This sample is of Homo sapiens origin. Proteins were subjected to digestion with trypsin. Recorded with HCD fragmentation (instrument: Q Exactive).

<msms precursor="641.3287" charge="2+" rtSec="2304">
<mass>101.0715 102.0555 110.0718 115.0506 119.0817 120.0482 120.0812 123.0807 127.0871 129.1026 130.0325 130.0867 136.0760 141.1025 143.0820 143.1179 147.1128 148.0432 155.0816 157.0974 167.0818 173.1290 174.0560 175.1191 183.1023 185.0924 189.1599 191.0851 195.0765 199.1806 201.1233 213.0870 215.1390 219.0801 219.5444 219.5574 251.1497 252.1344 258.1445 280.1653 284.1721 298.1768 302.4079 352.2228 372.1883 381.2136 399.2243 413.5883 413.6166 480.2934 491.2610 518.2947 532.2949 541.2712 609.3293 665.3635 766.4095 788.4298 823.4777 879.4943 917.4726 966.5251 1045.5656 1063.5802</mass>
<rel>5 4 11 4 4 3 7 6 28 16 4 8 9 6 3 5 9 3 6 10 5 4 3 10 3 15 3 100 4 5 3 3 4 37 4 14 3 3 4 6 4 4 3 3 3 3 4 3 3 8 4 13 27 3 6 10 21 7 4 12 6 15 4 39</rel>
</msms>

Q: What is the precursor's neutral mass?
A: 1280.643 Da = 2 × (m/z − 1.00728).

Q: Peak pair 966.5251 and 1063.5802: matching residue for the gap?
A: gap=97.0551; residue=proline (P); residue mass=97.0528

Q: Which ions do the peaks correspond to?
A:
y1 147.1128
y3 518.2947
y4 665.3635
y5 766.4095
y6 879.4943
y7 966.5251
y8 1063.5802
y8²⁺ 532.2949
b2 219.0801
y1-H2O 129.1026
y1-NH3 130.0867
y2-H2O 258.1445
y8-H2O 1045.5656
b2-CH4SO 155.0816
b3-CH4SO 252.1344
a1 120.0482
a2 191.0851
parent-CH4SO²⁺ 609.3293
internal-PS-CO 157.0974
internal-PS-H2O 167.0818
internal-SL-CO 173.1290
internal-PS 185.0924
internal-SL 201.1233
internal-LT 215.1390
internal-PSL-H2O 280.1653
internal-PSL 298.1768
internal-K[GG]E 372.1883
internal-PSLT 399.2243
internal-TFK[GG] 491.2610
internal-PSLTFK[GG] 788.4298
immonium E 102.0555
immonium F 120.0812

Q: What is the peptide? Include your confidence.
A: M[Oxidation]APSLTFK[GG]EK (99%)

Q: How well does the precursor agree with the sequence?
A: The m/z calculates to 641.3290, so the error is -0.5 ppm.